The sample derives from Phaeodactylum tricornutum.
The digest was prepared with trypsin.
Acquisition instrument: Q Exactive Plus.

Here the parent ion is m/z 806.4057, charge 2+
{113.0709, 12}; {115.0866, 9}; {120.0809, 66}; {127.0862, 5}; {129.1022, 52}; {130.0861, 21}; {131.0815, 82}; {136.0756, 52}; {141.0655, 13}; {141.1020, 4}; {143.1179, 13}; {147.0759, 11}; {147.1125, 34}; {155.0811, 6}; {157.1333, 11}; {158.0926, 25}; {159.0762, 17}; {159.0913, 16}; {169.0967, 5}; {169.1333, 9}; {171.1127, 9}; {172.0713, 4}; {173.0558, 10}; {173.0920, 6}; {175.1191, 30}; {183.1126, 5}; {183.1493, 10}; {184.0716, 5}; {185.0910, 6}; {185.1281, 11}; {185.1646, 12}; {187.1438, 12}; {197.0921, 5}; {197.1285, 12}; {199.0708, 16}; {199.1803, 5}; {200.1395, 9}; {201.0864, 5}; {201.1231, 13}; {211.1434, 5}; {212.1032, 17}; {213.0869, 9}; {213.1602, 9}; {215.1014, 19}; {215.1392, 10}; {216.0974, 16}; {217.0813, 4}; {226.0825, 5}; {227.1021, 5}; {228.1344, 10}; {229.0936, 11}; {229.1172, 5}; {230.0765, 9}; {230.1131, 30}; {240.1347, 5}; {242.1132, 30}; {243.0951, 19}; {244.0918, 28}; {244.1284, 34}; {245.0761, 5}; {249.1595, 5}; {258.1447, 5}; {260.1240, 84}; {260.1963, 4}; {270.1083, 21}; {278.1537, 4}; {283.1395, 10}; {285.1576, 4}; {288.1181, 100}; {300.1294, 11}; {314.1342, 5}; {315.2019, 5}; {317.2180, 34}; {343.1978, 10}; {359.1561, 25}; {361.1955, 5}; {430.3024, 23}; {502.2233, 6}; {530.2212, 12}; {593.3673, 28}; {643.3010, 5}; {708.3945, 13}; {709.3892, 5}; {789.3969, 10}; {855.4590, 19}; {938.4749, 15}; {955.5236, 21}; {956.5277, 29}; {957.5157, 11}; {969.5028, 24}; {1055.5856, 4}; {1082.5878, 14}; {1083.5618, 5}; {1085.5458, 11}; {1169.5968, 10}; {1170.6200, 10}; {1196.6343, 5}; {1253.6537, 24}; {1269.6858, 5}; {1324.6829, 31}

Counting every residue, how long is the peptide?
Its length is 14 residues.

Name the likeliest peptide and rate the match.
- (+57.02)-TEAGNLNFDYLGLK | 85%

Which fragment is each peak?
120.0809 -> immonium F, 129.1022 -> y(1)-H2O, 130.0861 -> y(1)-NH3, 131.0815 -> a(1), 136.0756 -> immonium Y, 143.1179 -> internal LG-CO, 147.1125 -> y(1), 159.0762 -> b(1), 171.1127 -> internal LG, 172.0713 -> internal GN, 173.0920 -> internal EA-CO, 200.1395 -> internal NL-CO, 201.0864 -> internal EA, 228.1344 -> internal NL, 260.1240 -> a(2), 260.1963 -> y(2), 270.1083 -> b(2)-H2O, 285.1576 -> internal GNL, 288.1181 -> b(2), 317.2180 -> y(3), 359.1561 -> b(3), 430.3024 -> y(4), 502.2233 -> a(5), 530.2212 -> b(5), 593.3673 -> y(5), 643.3010 -> b(6), 708.3945 -> y(6), 855.4590 -> y(7), 969.5028 -> y(8), 1082.5878 -> y(9), 1196.6343 -> y(10), 1253.6537 -> y(11), 1324.6829 -> y(12)